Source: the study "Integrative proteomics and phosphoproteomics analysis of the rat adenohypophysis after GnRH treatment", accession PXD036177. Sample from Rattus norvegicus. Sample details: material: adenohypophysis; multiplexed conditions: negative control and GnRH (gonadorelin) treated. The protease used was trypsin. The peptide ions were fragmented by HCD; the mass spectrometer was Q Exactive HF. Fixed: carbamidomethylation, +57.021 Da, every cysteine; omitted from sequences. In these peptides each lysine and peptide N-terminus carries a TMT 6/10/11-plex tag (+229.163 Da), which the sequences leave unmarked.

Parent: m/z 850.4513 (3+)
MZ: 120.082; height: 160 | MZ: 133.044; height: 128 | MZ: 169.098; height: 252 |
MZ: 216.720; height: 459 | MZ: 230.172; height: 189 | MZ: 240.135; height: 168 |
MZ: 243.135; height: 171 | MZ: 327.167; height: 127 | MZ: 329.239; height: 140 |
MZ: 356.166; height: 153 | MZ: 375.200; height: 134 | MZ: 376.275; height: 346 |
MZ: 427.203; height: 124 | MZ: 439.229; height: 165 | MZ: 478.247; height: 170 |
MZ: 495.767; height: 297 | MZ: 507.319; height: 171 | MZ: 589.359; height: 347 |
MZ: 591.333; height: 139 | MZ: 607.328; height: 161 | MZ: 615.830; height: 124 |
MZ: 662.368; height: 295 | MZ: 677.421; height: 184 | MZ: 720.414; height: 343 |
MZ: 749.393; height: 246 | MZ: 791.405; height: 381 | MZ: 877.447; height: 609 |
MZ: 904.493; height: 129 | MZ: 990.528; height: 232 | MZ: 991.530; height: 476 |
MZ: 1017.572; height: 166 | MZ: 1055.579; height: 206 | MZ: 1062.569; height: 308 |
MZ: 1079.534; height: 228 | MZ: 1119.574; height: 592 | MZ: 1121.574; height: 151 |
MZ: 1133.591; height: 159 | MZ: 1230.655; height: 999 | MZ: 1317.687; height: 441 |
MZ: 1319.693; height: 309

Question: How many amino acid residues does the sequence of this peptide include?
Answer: Residue count: 21.

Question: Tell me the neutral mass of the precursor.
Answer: The neutral mass is 2548.332 Da, from (m/z − 1.00728) × 3.

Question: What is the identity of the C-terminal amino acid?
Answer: Arginine (R).

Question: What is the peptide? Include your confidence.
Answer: VM[+15.9949]ICQLEISPAASLEALTMAR, 0.99

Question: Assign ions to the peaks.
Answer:
- 478.247: y4
- 591.333: y5
- 662.368: y6
- 791.405: y7
- 904.493: y8
- 991.530: y9
- 1062.569: y10
- 1133.591: y11
- 1230.655: y12
- 615.830: y12 2+
- 1317.687: y13
- 329.239: b1
- 589.359: b3
- 749.393: b4
- 877.447: b5
- 990.528: b6
- 1119.574: b7
- 1319.693: b9
- 1055.579: b7-CH4SO
- 169.098: int(PA)
- 240.135: int(PAA)
- 243.135: int(LE)
- 327.167: int(SPAA)
- 133.044: imm(C(cam))
- 230.172: tag ion

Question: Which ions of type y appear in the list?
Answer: y4, y5, y6, y7, y8, y9, y10, y11, y12 and y13.